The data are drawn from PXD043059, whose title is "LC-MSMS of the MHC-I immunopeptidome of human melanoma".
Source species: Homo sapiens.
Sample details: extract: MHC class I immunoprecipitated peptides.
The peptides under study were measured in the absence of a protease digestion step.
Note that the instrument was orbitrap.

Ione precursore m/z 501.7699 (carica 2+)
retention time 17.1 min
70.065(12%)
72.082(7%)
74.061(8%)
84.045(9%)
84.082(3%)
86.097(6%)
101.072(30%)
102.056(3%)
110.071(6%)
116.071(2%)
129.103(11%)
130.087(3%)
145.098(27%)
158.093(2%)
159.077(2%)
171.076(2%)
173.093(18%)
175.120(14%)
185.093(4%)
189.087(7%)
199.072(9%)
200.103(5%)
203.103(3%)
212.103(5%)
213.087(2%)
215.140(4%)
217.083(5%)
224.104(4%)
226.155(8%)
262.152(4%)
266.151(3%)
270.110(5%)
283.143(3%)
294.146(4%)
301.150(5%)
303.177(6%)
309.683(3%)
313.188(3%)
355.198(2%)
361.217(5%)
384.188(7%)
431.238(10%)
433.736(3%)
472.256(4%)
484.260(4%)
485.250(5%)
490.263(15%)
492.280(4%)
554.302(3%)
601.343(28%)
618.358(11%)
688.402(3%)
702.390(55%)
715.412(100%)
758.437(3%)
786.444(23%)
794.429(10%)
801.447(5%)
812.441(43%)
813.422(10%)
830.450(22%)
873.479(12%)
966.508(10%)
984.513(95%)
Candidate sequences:
* TAQTVAQQR, probability 99%
Modifications: none
Matched intensity: 41%
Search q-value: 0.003
Protein: Post-GPI attachment to proteins factor 6 (PGAP6, Q9HCN3)
Residues: 537-545
Species: Homo sapiens
Fragment matches: y1 175.120, y2 303.177, y3 431.238, y5 601.343, y6 702.390, y7 830.450, b2 173.093, b3 301.150, y1-NH3 158.093, y4-NH3 485.250, y7-H2O 812.441, y7-NH3 813.422, b3-H2O 283.143, b4-H2O 384.188, a1 74.061, a2 145.098, V immonium 72.082, Q-NH3 immonium 84.045, Q immonium 101.072